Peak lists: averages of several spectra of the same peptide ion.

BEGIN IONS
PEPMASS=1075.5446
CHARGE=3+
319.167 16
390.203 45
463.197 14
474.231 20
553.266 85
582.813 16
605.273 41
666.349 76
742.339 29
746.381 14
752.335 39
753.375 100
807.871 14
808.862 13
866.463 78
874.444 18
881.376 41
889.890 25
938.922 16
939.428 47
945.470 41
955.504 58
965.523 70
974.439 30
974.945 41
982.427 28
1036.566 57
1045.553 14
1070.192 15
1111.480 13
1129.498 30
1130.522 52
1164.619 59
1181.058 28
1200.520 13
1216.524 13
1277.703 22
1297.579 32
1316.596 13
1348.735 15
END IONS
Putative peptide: MTQIMFETFSVPAMYVAIQAVLSLYASGR
Confidence in the match: 0.99
Modified residues: none | Elemental formula: C147H230N34O41S3 | Bond coverage: 19 of 28
Peak annotations: 319.167: y3 | 390.203: y4 | 463.197: internal PAMY | 474.231: b4 | 553.266: y5 | 582.813: y11++ | 605.273: b5 | 666.349: y6 | 752.335: b6 | 753.375: y7 | 866.463: y8 | 881.376: b7 | 955.504: y18++ | 965.523: y9 | 982.427: b8 | 1036.566: y10 | 1111.480: b9-H2O | 1129.498: b9 | 1164.619: y11 | 1216.524: b10 | 1277.703: y12 | 1297.579: b11-H2O | 1348.735: y13

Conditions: The sample material stems from Zea mays. Ions fragmented via CID.